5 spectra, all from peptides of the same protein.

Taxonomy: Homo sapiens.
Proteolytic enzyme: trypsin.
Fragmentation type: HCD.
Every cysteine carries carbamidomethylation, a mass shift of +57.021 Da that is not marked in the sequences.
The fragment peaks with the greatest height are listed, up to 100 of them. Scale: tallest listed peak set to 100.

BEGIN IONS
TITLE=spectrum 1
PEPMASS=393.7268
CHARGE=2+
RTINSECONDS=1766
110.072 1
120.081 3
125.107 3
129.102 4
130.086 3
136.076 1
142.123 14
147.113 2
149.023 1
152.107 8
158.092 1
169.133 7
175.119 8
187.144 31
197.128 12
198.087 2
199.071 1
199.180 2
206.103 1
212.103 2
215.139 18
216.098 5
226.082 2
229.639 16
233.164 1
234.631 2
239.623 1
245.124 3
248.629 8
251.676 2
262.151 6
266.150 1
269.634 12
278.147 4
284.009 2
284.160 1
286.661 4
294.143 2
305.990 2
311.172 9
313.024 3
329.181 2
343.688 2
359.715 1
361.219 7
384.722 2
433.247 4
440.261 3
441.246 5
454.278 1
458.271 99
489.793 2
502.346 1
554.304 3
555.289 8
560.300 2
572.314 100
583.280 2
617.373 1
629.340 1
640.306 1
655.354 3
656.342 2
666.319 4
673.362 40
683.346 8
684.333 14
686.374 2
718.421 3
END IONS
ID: LTNPVSR (prob. 0.99)
Matched peaks: [(158.092, "y1-NH3"), (175.119, "y1"), (187.144, "a2"), (197.128, "b2-H2O"), (198.087, "int TN-H2O"), (212.103, "int NP"), (215.139, "b2"), (216.098, "int TN"), (229.639, "y4(2+)"), (245.124, "y2-NH3"), (262.151, "y2"), (266.150, "int PVS-H2O"), (278.147, "y5-NH3(2+)"), (284.160, "int PVS"), (286.661, "y5(2+)"), (311.172, "b3-H2O"), (329.181, "b3"), (361.219, "y3"), (384.722, "parent-H2O(2+)"), (440.261, "y4-H2O"), (441.246, "y4-NH3"), (458.271, "y4"), (554.304, "y5-H2O"), (555.289, "y5-NH3"), (572.314, "y5"), (655.354, "y6-H2O"), (673.362, "y6")]

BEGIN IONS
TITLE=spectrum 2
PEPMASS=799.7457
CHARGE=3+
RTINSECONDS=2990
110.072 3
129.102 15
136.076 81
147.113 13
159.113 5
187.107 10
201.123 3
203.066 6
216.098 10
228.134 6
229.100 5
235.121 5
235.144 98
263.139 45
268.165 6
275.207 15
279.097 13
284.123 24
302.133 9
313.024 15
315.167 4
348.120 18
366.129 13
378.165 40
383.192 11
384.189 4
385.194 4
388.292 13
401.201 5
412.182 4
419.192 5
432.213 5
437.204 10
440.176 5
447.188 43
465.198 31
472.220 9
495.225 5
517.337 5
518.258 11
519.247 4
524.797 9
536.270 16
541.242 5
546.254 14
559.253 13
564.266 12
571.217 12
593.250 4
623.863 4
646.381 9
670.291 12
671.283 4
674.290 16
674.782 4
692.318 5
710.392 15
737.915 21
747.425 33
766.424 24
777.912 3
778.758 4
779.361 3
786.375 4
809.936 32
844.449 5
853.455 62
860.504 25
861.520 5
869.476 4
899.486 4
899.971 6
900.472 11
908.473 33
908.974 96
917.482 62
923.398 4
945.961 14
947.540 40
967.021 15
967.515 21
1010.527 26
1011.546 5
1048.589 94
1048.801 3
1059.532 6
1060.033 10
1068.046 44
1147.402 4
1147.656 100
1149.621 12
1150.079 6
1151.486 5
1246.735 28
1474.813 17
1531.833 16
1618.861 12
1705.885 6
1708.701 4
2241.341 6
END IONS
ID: VYDSVQSSGPMVVTSLTEELKK (prob. 0.99)
Matched peaks: [(129.102, "y1-H2O"), (136.076, "immonium Y"), (147.113, "y1"), (159.113, "int SV-CO"), (187.107, "int SV"), (201.123, "int VT"), (203.066, "int DS"), (216.098, "int QS"), (228.134, "int VQ"), (229.100, "int PM"), (235.144, "a2"), (263.139, "b2"), (275.207, "y2"), (279.097, "int YD"), (284.123, "int DSV-H2O"), (302.133, "int DSV"), (315.167, "int SVQ"), (348.120, "int YDS-H2O"), (366.129, "int YDS"), (378.165, "b3"), (388.292, "y3"), (437.204, "a4"), (447.188, "b4-H2O"), (465.198, "b4"), (517.337, "y4"), (524.797, "y9(2+)"), (536.270, "a5"), (546.254, "b5-H2O"), (564.266, "b5"), (623.863, "y11(2+)"), (646.381, "y5"), (692.318, "b6"), (737.915, "y13(2+)"), (747.425, "y6"), (766.424, "y14(2+)"), (779.361, "b7"), (809.936, "y15(2+)"), (844.449, "y16-H2O(2+)"), (853.455, "y16(2+)"), (860.504, "y7"), (908.473, "y17-H2O(2+)"), (908.974, "y17-NH3(2+)"), (917.482, "y17(2+)"), (923.398, "b9"), (947.540, "y8"), (967.021, "y18(2+)"), (967.515, "y18(2+) 13C"), (1010.527, "y19(2+)"), (1048.589, "y9"), (1059.532, "y20-NH3(2+)"), (1060.033, "y20-NH3(2+) 13C"), (1068.046, "y20(2+)"), (1147.656, "y10"), (1151.486, "b11"), (1246.735, "y11"), (1474.813, "y13"), (1531.833, "y14"), (1618.861, "y15"), (1705.885, "y16")]

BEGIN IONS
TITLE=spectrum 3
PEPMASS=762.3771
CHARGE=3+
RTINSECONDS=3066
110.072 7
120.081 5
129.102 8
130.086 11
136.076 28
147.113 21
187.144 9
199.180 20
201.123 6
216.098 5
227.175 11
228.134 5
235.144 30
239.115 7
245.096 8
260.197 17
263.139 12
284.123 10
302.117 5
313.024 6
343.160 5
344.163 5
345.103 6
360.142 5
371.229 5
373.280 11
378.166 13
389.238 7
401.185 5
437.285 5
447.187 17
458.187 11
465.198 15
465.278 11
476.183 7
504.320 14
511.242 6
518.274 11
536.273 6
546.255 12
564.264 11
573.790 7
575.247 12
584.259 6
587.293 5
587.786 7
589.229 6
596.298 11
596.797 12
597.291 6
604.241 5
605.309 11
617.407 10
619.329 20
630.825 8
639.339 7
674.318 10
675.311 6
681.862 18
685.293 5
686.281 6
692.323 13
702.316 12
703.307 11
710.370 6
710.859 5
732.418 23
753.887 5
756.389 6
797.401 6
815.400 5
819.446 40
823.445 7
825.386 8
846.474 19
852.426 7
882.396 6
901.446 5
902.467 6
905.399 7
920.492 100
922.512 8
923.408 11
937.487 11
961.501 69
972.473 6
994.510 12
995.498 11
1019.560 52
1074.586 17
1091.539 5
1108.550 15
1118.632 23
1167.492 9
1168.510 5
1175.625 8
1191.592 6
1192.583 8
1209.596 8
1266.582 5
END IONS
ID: VYDSVQSSGPM[+15.9949]VVTSLTEELK (prob. 0.99)
Matched peaks: [(129.102, "y1-H2O"), (130.086, "y1-NH3"), (136.076, "immonium Y"), (147.113, "y1"), (201.123, "int VT"), (216.098, "int QS"), (228.134, "int VQ"), (235.144, "a2"), (245.096, "int PM[+15.9949]"), (260.197, "y2"), (263.139, "b2"), (302.117, "int GPM[+15.9949]"), (344.163, "int PM[+15.9949]V"), (360.142, "int TEE"), (371.229, "y3-H2O"), (378.166, "b3"), (389.238, "y3"), (401.185, "int GPM[+15.9949]V"), (447.187, "b4-H2O"), (465.198, "b4"), (518.274, "y4"), (536.273, "a5"), (546.255, "b5-H2O"), (564.264, "b5"), (619.329, "y5"), (674.318, "b6-H2O"), (681.862, "y12(2+)"), (692.323, "b6"), (710.370, "y13(2+)"), (732.418, "y6"), (753.887, "y14(2+)"), (797.401, "y15(2+)"), (819.446, "y7"), (852.426, "y16-H2O(2+)"), (905.399, "b9-H2O"), (920.492, "y8"), (923.408, "b9"), (1019.560, "y9"), (1118.632, "y10"), (1167.492, "b11")]

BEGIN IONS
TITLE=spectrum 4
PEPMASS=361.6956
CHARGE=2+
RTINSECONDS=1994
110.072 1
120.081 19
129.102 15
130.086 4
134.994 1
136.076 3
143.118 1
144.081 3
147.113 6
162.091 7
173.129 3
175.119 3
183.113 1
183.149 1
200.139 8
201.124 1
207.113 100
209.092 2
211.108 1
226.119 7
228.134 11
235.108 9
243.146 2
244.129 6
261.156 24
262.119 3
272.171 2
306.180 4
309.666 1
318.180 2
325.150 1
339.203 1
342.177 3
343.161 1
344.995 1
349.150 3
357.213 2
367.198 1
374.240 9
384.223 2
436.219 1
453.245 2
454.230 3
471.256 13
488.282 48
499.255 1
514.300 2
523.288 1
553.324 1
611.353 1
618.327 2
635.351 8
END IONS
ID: SFNLNK (prob. 0.98)
Matched peaks: [(120.081, "immonium F"), (129.102, "y1-H2O"), (130.086, "y1-NH3"), (147.113, "y1"), (200.139, "int NL-CO"), (207.113, "a2"), (228.134, "int NL"), (235.108, "b2"), (243.146, "y2-H2O"), (244.129, "y2-NH3"), (261.156, "y2"), (262.119, "int FN"), (309.666, "y5-NH3(2+)"), (318.180, "y5(2+)"), (342.177, "int NLN"), (349.150, "b3"), (357.213, "y3-NH3"), (374.240, "y3"), (471.256, "y4-NH3"), (488.282, "y4"), (618.327, "y5-NH3"), (635.351, "y5")]

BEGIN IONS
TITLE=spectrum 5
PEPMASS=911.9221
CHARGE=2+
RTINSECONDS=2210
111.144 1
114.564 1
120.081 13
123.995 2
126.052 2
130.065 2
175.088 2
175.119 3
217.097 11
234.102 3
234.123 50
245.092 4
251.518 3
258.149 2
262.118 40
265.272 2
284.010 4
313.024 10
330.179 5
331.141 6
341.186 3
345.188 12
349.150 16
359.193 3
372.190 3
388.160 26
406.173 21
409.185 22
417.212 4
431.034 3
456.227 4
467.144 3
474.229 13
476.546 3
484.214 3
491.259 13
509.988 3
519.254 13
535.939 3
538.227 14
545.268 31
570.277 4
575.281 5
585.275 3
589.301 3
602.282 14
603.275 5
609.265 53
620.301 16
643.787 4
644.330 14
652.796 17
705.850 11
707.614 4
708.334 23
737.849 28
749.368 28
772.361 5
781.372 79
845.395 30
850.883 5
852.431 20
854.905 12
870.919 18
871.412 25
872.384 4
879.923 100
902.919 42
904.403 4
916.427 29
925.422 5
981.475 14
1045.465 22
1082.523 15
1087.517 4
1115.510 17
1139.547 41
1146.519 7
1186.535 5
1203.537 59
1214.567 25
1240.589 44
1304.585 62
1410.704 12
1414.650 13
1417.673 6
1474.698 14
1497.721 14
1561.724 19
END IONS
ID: NFSGLTGTEAHVAESM[+15.9949]R (prob. 0.99)
Matched peaks: [(120.081, "immonium F"), (175.119, "y1"), (234.123, "a2"), (245.092, "b2-NH3"), (262.118, "b2"), (331.141, "b3-H2O"), (345.188, "y3-CH4SO"), (349.150, "b3"), (359.193, "int SGLT"), (388.160, "b4-H2O"), (406.173, "b4"), (409.185, "y3"), (474.229, "y4-CH4SO"), (491.259, "a5"), (519.254, "b5"), (538.227, "y4"), (545.268, "y5-CH4SO"), (603.275, "b6-NH3"), (609.265, "y5"), (620.301, "b6"), (643.787, "y12-H2O(2+)"), (652.796, "y12(2+)"), (705.850, "y14-CH4SO(2+)"), (708.334, "y6"), (737.849, "y14(2+)"), (749.368, "y15-CH4SO(2+)"), (772.361, "y15-H2O(2+)"), (781.372, "y15(2+)"), (845.395, "y7"), (852.431, "y8-CH4SO"), (854.905, "y16(2+)"), (879.923, "parent-CH4SO(2+)"), (902.919, "parent-H2O(2+)"), (916.427, "y8"), (981.475, "y9-CH4SO"), (1045.465, "y9"), (1082.523, "y10-CH4SO"), (1087.517, "a11"), (1115.510, "b11"), (1139.547, "y11-CH4SO"), (1146.519, "y10"), (1203.537, "y11"), (1214.567, "b12"), (1240.589, "y12-CH4SO"), (1304.585, "y12"), (1414.650, "b14"), (1417.673, "y13"), (1474.698, "y14"), (1497.721, "y15-CH4SO"), (1561.724, "y15")]

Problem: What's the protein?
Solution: Suppressor of cytokine signaling 6 (SOCS6, O14544).

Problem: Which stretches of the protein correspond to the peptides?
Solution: SFNLNK (12-17), NFSGLTGTEAHVAESMR (325-341), VYDSVQSSGPMVVTSLTEELK (357-377), VYDSVQSSGPMVVTSLTEELKK (357-378), LTNPVSR (487-493).

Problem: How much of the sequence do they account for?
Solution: 52 of 535 amino acid residues (10%).